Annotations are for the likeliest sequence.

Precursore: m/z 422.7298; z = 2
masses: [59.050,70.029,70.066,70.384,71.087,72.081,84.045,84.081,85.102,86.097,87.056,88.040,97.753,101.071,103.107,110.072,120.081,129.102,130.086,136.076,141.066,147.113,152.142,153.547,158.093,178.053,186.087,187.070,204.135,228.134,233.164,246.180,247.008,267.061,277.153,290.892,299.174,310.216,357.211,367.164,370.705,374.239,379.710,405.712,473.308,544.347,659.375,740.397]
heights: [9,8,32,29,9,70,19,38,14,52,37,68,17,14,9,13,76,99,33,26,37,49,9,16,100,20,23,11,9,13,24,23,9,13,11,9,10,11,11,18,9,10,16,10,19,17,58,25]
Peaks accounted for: 158.093 a2; 129.102 y1-H2O; 72.081 Imm-V; 88.040 Imm-D; 659.375 y6; 147.113 y1; 84.081 Imm-K-NH3; 87.056 a1; 130.086 y1-NH3; 246.180 y2; 186.087 b2; 84.045 Imm-Q-NH3; 473.308 y4; 544.347 y5; 101.071 Imm-Q; 357.211 y3-NH3; 374.239 y3
Match: NADAVQVK
Reliability: 99%
Molecular formula: C35H61N11O13
Mass error: +0.0 ppm
Bonds covered: 6 of 7
Organism: Flavobacterium johnsoniae

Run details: Biological source: Flavobacterium johnsoniae. Sample conditions: strain: CJ1827 (streptomycin-resistant derivative of ATCC 17061); material: cell lysate; medium: Casitone Yeast Extract (CYE); extract: anti-GFP co-immunoprecipitation after DSSO cross-linking. enzyme=trypsin. Measurements were performed with Q Exactive Plus as the instrument. The software merged each recognised isotope cluster into one peak at charge 1.